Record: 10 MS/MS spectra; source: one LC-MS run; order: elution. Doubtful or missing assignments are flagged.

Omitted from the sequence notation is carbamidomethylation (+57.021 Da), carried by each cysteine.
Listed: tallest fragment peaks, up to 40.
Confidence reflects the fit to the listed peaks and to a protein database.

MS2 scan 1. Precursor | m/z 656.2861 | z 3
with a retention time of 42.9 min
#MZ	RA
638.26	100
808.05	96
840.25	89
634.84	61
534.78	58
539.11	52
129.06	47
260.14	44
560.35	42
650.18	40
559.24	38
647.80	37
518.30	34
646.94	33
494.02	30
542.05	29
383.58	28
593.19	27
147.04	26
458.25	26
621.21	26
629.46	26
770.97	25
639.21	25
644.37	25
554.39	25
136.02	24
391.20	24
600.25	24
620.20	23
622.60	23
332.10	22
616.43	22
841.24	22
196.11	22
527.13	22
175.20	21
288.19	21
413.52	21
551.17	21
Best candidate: TWHERDQDMSSPTTM(+15.99)K isolated at M+1
Confidence: moderate, 80%
Other contenders: TWHERDQDM(+15.99)SSPTTMK isolated at M+1, very low, 15%; TWHERDQDMSSP(+15.99)TTMK isolated at M+1, very low, 5%
The site of the modification is ambiguous.
Assignments for the first candidate:
147.04,y1
593.19,y5
840.25,y14^2
560.35,y14^3
622.60,y15^3
288.19,b2
413.52,b6^2
534.78,b8^2
600.25,b9^2
129.06,y1-H2O
634.84,b10-H2O^2
260.14,a2
554.39,b4 or y14-H2O^3
650.18,precursor-H2O^3

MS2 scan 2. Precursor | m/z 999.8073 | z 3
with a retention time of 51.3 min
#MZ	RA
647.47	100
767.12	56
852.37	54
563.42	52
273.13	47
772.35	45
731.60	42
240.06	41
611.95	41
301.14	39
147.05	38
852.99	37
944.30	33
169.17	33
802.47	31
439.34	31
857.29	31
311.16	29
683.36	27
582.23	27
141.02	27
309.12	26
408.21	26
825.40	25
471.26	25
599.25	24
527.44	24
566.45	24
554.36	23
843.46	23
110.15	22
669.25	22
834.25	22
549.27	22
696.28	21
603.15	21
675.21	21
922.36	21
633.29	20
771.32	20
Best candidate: HYGIKPETGAAPAPAAASTSSSSSTSSSSSSK isolated at M+1
Confidence: very high, 99%
Other contenders: -
Assignments:
147.05,y1
408.21,y4
582.23,y6
669.25,y7
857.29,y9
944.30,y10
852.37,y19^2
301.14,b2
471.26,b4
599.25,b5
825.40,b7
563.42,b11^2
611.95,b12^2
647.47,b13^2
731.60,b15^2
767.12,b16^2
802.47,b17^2
843.46,y19-H2O^2
273.13,a2
696.28,b6 or b14^2

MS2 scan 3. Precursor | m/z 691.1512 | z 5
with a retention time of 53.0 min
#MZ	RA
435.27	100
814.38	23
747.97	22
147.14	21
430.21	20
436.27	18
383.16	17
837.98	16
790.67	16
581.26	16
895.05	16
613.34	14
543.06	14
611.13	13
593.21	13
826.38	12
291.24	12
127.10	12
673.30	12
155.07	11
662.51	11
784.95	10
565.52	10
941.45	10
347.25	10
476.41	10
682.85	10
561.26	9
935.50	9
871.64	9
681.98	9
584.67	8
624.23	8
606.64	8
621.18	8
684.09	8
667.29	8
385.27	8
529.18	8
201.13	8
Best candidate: RGPARPRPAPAIGEAEDKENQQAAN(+0.98)GPNQPSAR
Confidence: low, 55%
Other contenders: RGPARPRPAPAIGEAEDKENQQAANGPNQPSAR isolated at M+1, very low, 15%
Assignments for the first candidate:
430.21,y4
385.27,y7^2
826.38,y8
941.45,y9
529.18,b10^2
621.18,b12^2
543.06,b16^3
871.64,b17^2
935.50,b18^2
624.23,b18^3
667.29,b19^3
747.97,b21^3
790.67,b22^3
837.98,b24^3
814.38,b16^2 or b23^3

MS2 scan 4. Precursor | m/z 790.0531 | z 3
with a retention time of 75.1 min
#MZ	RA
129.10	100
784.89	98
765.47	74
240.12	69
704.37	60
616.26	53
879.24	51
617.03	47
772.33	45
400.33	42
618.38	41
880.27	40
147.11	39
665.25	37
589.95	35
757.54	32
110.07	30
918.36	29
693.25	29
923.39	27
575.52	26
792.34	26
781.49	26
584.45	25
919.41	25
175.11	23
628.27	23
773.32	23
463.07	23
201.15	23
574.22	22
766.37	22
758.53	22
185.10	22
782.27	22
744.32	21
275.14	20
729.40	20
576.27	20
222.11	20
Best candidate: EKPSYDTEADPSEGLM(+15.99)NVLKK isolated at M+1
Confidence: low, 60%
Other contenders: -
Assignments:
147.11,y1
275.14,y2
918.36,y8
616.26,y11^2
704.37,y19^3
222.11,b4^2
129.10,y1-H2O
584.45,y5-NH3
240.12,b2-H2O

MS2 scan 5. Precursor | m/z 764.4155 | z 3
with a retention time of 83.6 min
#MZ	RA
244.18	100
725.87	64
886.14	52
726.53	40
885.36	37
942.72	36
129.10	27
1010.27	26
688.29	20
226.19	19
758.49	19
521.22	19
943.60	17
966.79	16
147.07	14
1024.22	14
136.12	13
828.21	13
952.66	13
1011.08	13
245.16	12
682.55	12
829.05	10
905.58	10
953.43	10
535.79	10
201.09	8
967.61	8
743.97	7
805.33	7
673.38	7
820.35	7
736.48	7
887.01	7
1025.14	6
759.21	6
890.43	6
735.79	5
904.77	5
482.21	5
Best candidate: DIPRPILLGAGPNRPSDGGYPK isolated at M+1
Confidence: high, 90%
Other contenders: -
Assignments:
147.07,y1
244.18,y2
521.22,y5
820.35,y8
688.29,y20^3
725.87,y21^3
482.21,b4
805.33,b7
735.79,b14^2
828.21,b16^2
885.36,b17^2
942.72,b19^2
1024.22,b20^2
129.10,y1-H2O
226.19,y2-H2O
201.09,a2
758.49,precursor-H2O^3
136.12,immonium Y

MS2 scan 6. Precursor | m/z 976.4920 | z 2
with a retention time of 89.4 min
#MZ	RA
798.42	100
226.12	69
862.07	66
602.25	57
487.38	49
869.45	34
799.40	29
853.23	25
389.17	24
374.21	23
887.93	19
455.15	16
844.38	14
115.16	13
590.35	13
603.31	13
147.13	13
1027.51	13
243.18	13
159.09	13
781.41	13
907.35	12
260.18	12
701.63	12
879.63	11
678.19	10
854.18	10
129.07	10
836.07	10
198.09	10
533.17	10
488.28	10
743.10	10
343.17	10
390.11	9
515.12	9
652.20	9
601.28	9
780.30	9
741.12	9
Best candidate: TGAPQYGSYGTAPVN(+0.98)LNIK
Confidence: high, 85%
Other contenders: TGAPQYGSYGTAPVNLN(+0.98)IK, very low, 10%
The site of the modification is ambiguous.
Assignments for the first candidate:
147.13,y1
260.18,y2
374.21,y3
487.38,y4
602.25,y5
798.42,y7
869.45,y8
1027.51,y10
862.07,y16^2
159.09,b2
455.15,b5
129.07,y1-H2O
243.18,y2-NH3
781.41,y7-NH3
601.28,b6-NH3
907.35,b9-H2O
590.35,a6
488.28,y4 isotope
603.31,y5 isotope
799.40,y7 isotope

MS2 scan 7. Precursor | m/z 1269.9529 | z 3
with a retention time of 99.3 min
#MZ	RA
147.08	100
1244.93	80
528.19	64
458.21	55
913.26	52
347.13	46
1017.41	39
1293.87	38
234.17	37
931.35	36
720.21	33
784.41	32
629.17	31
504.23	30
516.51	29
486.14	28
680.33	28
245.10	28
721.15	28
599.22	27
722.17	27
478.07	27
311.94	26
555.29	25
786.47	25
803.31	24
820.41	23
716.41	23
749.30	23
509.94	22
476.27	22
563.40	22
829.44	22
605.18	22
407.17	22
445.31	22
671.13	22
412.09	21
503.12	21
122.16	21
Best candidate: ALDEVTSSQPPPPPPPPPPTQEAQETTPSLDEELSK isolated at M+1
Confidence: moderate, 75%
Other contenders: ALDEVTSSQPPPPPPPPPPTQEAQ(+0.98)ETTPSLDEELSK, very low, 5%; ALDEVTSSQPPPPPPPPPPTQ(+0.98)EAQETTPSLDEELSK, very low, 5%
Assignments for the first candidate:
147.08,y1
234.17,y2
347.13,y3
476.27,y4
605.18,y5
720.21,y6
1017.41,y9
1244.93,y23^2
528.19,b5
629.17,b6
716.41,b7
803.31,b8
931.35,b9
563.40,b11^2
458.21,y4-H2O
412.09,b4-NH3
913.26,b9-H2O

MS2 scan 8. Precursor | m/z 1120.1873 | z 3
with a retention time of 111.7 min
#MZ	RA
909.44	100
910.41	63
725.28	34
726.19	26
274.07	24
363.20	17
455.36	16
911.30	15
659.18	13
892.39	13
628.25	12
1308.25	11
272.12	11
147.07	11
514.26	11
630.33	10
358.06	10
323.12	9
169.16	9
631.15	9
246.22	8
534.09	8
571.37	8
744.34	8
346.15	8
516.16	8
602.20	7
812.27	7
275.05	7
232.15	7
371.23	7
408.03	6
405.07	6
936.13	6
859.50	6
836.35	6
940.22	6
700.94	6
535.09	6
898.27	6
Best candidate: SWMEPLPGFPGGAGGGGGSGGGGGGGPGPVPSPGGPANGR isolated at M+1
Confidence: high, 90%
Other contenders: -
Assignments:
232.15,y2
346.15,y3
514.26,y5
571.37,y6
628.25,y7
725.28,y8
363.20,y8^2
812.27,y9
909.44,y10
455.36,y10^2
630.33,y14^2
274.07,b2
405.07,b3
534.09,b4
744.34,b6
936.13,b22^2
892.39,y10-NH3
516.16,b4-H2O
246.22,a2
910.41,y10 isotope

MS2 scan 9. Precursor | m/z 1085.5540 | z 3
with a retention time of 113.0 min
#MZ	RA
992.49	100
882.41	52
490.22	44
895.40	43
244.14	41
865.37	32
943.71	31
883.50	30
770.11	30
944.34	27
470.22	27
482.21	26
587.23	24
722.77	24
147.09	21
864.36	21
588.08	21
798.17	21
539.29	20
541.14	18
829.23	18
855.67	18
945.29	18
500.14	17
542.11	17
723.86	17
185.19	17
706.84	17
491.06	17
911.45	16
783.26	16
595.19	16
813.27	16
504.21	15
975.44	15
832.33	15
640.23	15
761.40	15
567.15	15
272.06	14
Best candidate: LETGPPMGVPPPPPPPPDYMLPPSLHAPEPK isolated at M+2
Confidence: high, 90%
Other contenders: -
Assignments:
147.09,y1
244.14,y2
470.22,y4
541.14,y5
975.44,y9
798.17,y14^2
895.40,y16^2
943.71,y17^2
992.49,y18^2
595.19,b6
783.26,b8
882.41,b9
490.22,b10^2
864.36,b9-H2O
883.50,b9 isotope

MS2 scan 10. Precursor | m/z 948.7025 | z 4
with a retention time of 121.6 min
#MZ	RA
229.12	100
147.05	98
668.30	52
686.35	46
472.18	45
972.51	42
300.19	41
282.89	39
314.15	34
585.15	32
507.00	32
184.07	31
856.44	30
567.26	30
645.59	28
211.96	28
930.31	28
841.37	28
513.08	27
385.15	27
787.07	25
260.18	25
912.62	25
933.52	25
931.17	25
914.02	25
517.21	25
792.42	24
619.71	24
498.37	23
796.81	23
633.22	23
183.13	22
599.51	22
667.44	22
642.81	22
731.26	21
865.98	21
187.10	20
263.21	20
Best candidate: NNASTDYDLSDKSINPLGGFVHYGEVTNDFIM(+15.99)LK isolated at M+1
Confidence: low, 45%
Other contenders: NNASTDYDLSDKSINPLGGFVHYGEVTN(+0.98)DFIM(+15.99)LK, very low, 30%
Either deamidation, or the instrument picked a heavier isotope.
Assignments for the first candidate:
147.05,y1
260.18,y2
667.44,y5
841.37,y14^2
686.35,y18^3
865.98,y23^3
933.52,y25^3
229.12,b2
300.19,b3
856.44,b24^3
585.15,b6-H2O

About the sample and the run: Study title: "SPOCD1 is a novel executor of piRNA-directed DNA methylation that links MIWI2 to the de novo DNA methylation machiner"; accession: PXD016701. The sample derives from Mus musculus. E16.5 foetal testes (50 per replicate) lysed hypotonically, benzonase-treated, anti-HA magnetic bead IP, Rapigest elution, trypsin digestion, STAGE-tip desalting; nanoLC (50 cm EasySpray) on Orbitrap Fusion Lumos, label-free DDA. Proteins were cut into peptides with trypsin. Measured on Orbitrap Fusion Lumos (HCD). Fragments were measured at unit resolution, so match them within 0.5 m/z.